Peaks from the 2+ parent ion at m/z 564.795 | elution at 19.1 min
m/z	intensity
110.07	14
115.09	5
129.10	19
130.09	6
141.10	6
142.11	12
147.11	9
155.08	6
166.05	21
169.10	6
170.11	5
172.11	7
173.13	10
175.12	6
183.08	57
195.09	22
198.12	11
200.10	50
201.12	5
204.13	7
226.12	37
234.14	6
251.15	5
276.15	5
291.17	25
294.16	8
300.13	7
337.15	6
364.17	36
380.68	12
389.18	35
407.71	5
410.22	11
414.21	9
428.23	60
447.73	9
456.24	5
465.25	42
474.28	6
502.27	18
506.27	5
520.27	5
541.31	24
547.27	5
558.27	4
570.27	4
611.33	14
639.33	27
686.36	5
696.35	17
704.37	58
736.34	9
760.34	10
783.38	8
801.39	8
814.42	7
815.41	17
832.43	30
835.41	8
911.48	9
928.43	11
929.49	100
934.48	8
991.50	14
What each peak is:
110.07 H immonium
129.10 y1-H2O
130.09 y1-NH3
147.11 y1
172.11 a2
183.08 b2-NH3
195.09 internal-HG
198.12 internal-QP-CO
200.10 b2
226.12 internal-QP
234.14 y2
251.15 internal-LH
291.17 y3
389.18 internal-PQY
407.71 y7-H2O++
410.22 y4-H2O
414.21 internal-YLH
428.23 y4
456.24 y8-H2O++
465.25 y8++
502.27 internal-PQYL
520.27 y9-H2O++
541.31 y5
570.27 b5-H2O
639.33 internal-PQYLH
686.36 y6-H2O
696.35 internal-PQYLHG
704.37 y6
814.42 y7-H2O
815.41 y7-NH3
832.43 y7
911.48 y8-H2O
929.49 y8
Top hit: AQPQYLHGSK, probability 99%
Modifications: none; Molecular formula: C50H77N15O15; Theoretical neutral mass: 1127.5724 Da; Share of listed intensity explained: 73%; Backbone bonds with an ion: 8 of 9; Protein match: Cytoplasmic FMR1-interacting protein 1 (CYFIP1, Q7L576); Measured neutral mass: 1127.575 Da; Residues the ladder does not order: A1-Q2

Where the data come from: Sampled organism(s): Homo sapiens. Conditions of this sample: clinical group: histologically normal; time: adult; material: testis; extract: basic reversed-phase peptide fractionation; method: basic reversed-phase fractionation, LTQ Orbitrap Elite; fraction: 21. Fragmentation by HCD.